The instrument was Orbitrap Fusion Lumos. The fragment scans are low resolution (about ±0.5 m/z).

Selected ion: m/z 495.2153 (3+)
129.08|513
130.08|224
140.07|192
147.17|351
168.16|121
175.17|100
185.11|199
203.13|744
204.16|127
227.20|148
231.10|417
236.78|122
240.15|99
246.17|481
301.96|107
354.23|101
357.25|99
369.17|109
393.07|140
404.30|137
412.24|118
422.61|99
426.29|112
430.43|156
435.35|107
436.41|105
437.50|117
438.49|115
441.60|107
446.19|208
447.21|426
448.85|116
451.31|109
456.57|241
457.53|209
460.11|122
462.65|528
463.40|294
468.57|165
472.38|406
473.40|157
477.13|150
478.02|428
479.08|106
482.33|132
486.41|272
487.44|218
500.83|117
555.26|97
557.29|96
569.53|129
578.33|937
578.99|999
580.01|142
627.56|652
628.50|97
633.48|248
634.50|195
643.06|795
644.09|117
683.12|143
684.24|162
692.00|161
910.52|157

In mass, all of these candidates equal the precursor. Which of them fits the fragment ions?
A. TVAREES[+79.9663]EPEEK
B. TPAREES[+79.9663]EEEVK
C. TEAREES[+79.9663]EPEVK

TEAREES[+79.9663]EPEVK, labeled C.

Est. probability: 99%
Explained peaks: y10-H3PO4++ 578.33, y11-H3PO4++ 643.06, a2 203.13, y10++ 627.56, parent-H3PO4+++ 462.65, y1-H2O 129.08, y2 246.17, b2 231.10, y4 472.38, y1 147.17, y11++ 692.00, y4 isotope 473.40, y4++ 236.78, y3-H2O 357.25, b9++ 555.26